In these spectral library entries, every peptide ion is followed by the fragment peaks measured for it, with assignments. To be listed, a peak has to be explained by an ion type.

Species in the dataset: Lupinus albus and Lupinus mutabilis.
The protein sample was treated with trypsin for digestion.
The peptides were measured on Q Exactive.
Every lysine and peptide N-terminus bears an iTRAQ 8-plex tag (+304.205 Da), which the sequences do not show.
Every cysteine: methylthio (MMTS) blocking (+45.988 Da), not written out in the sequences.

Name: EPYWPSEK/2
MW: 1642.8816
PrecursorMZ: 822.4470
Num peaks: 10
305.212 466 tag ion
406.256 99 a1
434.255 999 b1
451.316 620 y1
694.370 125 b3
764.445 541 y4
852.453 112 a4
880.448 144 b4
950.525 124 y5
1210.640 450 y7
Estimated confidence: very likely

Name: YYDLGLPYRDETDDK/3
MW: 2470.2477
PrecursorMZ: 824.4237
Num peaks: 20
305.213 601 tag ion
440.277 189 a1
451.319 999 y1
468.279 615 b1
566.350 312 y2
591.804 128 y7++
631.345 154 b2
721.858 201 y9++
746.354 691 b3
780.904 178 b10++
806.914 161 y11++
863.452 986 y12++
911.468 97 y5
916.473 283 b5
920.971 188 y13++
953.462 464 b13++
1002.496 524 y14++
1010.978 537 b14++
1029.554 240 b6
1345.660 116 y8
Estimated confidence: near certain